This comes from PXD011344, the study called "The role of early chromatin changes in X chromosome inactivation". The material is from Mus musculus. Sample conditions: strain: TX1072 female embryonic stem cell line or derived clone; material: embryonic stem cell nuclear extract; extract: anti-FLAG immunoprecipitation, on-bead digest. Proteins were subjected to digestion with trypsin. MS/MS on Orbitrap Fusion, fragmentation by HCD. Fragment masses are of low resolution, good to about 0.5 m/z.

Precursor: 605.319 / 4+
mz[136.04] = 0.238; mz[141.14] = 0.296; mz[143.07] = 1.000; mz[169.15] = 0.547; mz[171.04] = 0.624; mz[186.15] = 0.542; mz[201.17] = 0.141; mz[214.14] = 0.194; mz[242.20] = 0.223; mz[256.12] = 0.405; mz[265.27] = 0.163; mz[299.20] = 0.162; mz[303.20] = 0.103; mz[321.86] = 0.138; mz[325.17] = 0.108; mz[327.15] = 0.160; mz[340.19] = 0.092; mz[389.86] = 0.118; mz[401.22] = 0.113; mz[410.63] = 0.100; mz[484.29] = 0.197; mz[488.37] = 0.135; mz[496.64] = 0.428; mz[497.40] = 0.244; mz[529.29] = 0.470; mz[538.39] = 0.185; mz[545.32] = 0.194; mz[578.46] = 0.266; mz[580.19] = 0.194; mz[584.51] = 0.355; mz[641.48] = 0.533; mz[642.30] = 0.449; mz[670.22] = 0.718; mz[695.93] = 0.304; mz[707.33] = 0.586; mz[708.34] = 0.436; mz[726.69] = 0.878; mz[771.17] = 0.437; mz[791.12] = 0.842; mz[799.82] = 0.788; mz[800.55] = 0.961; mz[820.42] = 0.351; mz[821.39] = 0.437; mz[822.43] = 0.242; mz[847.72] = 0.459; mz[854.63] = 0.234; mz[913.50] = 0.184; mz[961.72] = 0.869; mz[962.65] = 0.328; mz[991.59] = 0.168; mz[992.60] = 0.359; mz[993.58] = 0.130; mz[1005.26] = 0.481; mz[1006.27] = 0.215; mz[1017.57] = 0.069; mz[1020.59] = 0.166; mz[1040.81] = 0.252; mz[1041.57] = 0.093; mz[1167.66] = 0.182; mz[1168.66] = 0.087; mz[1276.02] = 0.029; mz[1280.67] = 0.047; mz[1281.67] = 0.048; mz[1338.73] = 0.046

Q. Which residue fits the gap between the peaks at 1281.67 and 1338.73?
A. The two peaks differ by 57.06; this matches glycine (G), residue mass 57.02.

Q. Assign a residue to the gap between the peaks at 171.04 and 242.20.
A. The interval measures 71.16 and matches alanine (A), residue mass 71.04.

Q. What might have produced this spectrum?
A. GIAPASPMLGNAGNPNKADIPERK 99%

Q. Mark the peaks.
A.
143.07 a2
171.04 b2
214.14 a3
242.20 b3
265.27 y4(2+)
303.20 y2
321.86 y5(2+)
529.29 y4
584.51 y10(2+)
641.48 y18(3+) or y11(2+)
670.22 y12(2+)
707.33 b8-18
726.69 y21(3+)
791.12 y15(2+)
820.42 b9-18
847.72 y16(2+)
961.72 y18(2+)
991.59 b11-18
1005.26 y19(2+)
1040.81 y20(2+)
1167.66 y10
1168.66 y10 iso1
1281.67 y11
1338.73 y12

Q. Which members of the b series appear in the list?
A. b2 and b3.